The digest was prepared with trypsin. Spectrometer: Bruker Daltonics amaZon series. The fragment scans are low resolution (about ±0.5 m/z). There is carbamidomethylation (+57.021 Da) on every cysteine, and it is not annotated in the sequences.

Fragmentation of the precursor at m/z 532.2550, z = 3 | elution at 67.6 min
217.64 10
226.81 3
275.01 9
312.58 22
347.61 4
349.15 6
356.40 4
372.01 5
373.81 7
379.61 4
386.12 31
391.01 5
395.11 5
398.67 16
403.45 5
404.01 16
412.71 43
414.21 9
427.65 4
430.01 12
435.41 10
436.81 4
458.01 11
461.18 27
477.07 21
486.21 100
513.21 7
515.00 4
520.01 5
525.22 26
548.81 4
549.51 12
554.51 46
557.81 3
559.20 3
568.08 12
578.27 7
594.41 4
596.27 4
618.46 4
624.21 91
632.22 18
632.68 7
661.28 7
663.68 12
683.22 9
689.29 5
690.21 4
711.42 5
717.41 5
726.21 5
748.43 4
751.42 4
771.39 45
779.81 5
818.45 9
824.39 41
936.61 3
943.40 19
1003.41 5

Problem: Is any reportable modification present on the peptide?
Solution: None.

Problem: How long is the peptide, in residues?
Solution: Number of residues: 15.

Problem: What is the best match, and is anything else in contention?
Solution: VGARPDDLFYEGGAK
How sure: 99%

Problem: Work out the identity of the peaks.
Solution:
275.01 → y3
461.18 → y5
624.21 → y6
312.58 → y6(2+)
771.39 → y7
386.12 → y7(2+)
557.81 → y10(2+)
748.43 → y14(2+)
596.27 → b6
824.39 → b8
412.71 → b8(2+)
486.21 → b9(2+)
568.08 → b10(2+)
632.22 → b11(2+)
689.29 → b13(2+)
578.27 → b6-H2O

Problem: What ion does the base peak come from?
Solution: Peak at m/z 486.21, assigned b9(2+): the first 9 residues (VGARPDDLF), charge 2+.

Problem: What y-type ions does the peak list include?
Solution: y3, y5, y6, y7, y10 and y14.